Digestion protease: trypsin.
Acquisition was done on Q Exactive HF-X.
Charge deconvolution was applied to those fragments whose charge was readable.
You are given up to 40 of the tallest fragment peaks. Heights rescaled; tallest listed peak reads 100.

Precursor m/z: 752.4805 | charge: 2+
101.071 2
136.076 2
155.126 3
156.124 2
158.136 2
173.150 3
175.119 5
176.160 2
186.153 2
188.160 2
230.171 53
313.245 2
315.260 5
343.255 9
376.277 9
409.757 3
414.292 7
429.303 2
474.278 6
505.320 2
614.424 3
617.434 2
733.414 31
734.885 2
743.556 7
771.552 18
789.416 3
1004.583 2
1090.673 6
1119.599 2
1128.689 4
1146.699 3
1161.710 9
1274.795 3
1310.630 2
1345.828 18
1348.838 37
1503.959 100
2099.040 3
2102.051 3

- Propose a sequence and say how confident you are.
  [TMT6plex]-LAK[TMT6plex]PMEK[TMT6plex] (prob. 0.99)

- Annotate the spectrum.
  1503.959 prec+, 230.171 intact tag, 733.414 y4+, 771.552 b3+, 376.277 y1+, 343.255 b1+, 1161.710 y6+, 414.292 b2+, 743.556 a3+, 1090.673 y5+, 315.260 a1+, 1128.689 b6+, 505.320 y2+